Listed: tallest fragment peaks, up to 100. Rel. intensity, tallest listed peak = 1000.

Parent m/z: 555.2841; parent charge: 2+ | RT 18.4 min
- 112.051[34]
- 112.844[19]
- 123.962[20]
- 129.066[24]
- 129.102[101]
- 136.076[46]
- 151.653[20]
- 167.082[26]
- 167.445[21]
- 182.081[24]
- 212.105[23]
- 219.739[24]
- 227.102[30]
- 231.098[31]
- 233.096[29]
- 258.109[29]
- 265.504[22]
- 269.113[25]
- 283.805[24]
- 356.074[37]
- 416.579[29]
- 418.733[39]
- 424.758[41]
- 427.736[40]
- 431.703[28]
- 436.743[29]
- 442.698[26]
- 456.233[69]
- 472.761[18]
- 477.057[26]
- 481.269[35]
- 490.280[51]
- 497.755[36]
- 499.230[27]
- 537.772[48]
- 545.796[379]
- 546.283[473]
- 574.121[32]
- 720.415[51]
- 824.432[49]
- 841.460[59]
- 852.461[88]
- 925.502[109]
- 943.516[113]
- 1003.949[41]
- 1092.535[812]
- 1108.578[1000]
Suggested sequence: QEIERGKSY
Confidence in the match: probable
Modifications: none
Intensity explained: 20%
Backbone bonds with an ion: 3 of 8
Protein: Aconitate hydratase, mitochondrial (ACO2, Q99798)
Location: 80-88
Observed mass: 1108.554 Da
Assigned peaks: {"546.283": "parent-H2O 2+", "852.461": "y7", "456.233": "b8-NH3 2+", "841.460": "b7", "824.432": "b7-NH3", "136.076": "immonium Y", "258.109": "b2", "269.113": "y2", "182.081": "y1"}

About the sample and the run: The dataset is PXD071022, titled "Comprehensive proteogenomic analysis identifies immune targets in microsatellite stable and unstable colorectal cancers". Sample organism: Homo sapiens. Recorded for this sample: material: primary tumor tissue (colon); clinical group: colorectal signet ring cell carcinoma; extract: HLA class I peptides (W6/32 immunoprecipitation). Enzyme: none (no digestion step). What were the spectra measured on? Orbitrap Ascend.